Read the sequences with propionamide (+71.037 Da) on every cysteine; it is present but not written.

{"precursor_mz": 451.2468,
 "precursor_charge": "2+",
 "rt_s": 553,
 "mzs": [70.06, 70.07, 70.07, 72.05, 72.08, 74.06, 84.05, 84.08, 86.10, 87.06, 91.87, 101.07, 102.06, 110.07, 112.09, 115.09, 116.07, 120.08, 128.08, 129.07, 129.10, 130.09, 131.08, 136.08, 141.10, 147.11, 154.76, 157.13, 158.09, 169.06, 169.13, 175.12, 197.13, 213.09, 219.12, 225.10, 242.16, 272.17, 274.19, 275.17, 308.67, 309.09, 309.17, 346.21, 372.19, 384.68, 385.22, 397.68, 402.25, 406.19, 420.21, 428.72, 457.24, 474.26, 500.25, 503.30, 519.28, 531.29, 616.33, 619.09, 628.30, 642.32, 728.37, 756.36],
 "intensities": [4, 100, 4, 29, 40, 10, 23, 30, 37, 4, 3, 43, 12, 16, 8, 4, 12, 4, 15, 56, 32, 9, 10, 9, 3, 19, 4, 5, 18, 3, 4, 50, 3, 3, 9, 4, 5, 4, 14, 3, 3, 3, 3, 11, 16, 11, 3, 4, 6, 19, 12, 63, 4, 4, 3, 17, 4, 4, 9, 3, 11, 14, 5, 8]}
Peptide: AAQTGAAGVR
Assignment confidence: about even, 50%
Also possible: none
Observed mass: 900.479 Da
Fragment matches: 72.08 immonium V, 74.06 immonium T, 84.05 immonium Q-17, 101.07 immonium Q, 112.09 immonium R-17, 115.09 a_2, 158.09 y_1-17, 175.12 y_1, 274.19 y_2, 372.19 b_4, 385.22 y_4-17, 402.25 y_4, 500.25 b_6, 628.30 b_8

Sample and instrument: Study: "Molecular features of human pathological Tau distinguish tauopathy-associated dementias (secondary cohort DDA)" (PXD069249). Sample species: Homo sapiens. Sample details: material: brain tissue, Brodmann area 39; extract: sarkosyl-insoluble fraction; clinical group: progressive supranuclear palsy. Proteins were proteolysed with trypsin. MS2 spectra: HCD, acquired on Q Exactive HF.